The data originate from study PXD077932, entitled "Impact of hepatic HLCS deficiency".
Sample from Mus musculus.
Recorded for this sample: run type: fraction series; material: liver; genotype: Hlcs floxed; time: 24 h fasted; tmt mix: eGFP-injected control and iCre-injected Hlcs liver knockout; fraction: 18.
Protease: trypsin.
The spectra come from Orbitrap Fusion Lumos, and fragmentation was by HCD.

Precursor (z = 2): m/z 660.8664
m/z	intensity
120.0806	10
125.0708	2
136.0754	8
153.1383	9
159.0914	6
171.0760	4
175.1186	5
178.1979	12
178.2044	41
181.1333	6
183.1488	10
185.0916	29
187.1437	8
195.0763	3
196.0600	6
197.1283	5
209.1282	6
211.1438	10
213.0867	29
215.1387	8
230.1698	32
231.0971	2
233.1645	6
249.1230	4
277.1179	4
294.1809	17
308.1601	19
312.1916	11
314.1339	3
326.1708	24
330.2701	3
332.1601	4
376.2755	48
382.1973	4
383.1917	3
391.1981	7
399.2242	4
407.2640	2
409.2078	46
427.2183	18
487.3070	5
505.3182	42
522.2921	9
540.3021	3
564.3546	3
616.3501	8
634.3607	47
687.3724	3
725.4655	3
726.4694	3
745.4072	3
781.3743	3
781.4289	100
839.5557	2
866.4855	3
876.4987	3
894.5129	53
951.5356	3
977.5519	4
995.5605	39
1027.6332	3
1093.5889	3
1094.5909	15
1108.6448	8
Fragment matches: 376.2755: y1+ +K(tmt) | 505.3182: y2+ +E | 634.3607: y3+ +E | 781.4289: y4+ +F | 894.5129: y5+ +L | 995.5605: y6+ +T | 1108.6448: y7+ +L | 213.0867: b2+ +DP | 326.1708: b3+ +L | 427.2183: b4+ +T | 540.3021: b5+ +L | 687.3724: b6+ +F | 487.3070: y2-H2O+ | 616.3501: y3-H2O+ | 876.4987: y5-H2O+ | 977.5519: y6-H2O+ | 195.0763: b2-H2O+ | 308.1601: b3-H2O+ | 409.2078: b4-H2O+ | 522.2921: b5-H2O+ | 185.0916: a2+ | 399.2242: a4+ | 183.1488: internal-PL-CO | 187.1437: internal-LT-CO | 197.1283: internal-LT-H2O | 211.1438: internal-PL | 215.1387: internal-LT | 249.1230: internal-FE-CO | 277.1179: internal-FE | 294.1809: internal-PLT-H2O | 312.1916: internal-PLT | 120.0806: F immonium | 230.1698: cleaved tag
Possible sequences: {"DPLTLFEEK(tmt)": "firm, 99%"}
Mods: a TMT 6/10/11-plex tag on K9
Chemical formula: C58[13C]4H98N11[15N]O19
Calculated monoisotopic mass: 1319.7176 Da
Error: +0.5 ppm
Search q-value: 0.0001
Species: Mus musculus
Residues whose order the peaks leave open: D1-P2